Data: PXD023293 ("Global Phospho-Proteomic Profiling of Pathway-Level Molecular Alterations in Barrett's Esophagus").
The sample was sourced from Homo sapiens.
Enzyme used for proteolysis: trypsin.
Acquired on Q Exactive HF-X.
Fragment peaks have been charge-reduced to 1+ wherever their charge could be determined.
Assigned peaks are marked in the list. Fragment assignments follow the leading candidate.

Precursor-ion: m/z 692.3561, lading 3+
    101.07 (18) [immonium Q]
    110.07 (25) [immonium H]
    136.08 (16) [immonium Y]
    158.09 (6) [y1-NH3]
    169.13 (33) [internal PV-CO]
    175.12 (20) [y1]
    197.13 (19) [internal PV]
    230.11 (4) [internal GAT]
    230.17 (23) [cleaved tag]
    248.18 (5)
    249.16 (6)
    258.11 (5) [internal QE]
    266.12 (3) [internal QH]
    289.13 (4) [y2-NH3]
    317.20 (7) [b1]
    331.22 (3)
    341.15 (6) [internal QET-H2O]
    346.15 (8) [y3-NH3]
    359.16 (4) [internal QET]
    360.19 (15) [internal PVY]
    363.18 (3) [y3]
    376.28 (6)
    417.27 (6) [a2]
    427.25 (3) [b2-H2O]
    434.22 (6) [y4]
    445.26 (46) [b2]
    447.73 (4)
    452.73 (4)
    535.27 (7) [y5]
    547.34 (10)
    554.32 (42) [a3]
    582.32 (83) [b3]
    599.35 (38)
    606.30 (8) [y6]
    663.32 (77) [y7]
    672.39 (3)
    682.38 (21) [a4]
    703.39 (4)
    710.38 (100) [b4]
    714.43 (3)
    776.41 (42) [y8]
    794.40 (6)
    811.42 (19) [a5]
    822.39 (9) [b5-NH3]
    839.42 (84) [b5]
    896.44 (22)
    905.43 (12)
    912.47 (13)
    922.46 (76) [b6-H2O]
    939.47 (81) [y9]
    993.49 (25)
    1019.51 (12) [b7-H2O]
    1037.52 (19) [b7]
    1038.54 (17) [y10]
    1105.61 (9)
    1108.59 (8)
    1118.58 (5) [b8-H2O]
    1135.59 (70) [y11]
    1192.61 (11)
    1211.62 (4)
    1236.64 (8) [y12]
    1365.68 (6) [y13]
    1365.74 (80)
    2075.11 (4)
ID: (+229.16)-SQHQETPVYLGATAGMR
Confidence: 99%
Alternatives: none found
Modifications: a TMT 6/10/11-plex tag on the N-terminus; Order not fixed by the main ion series: G15-M16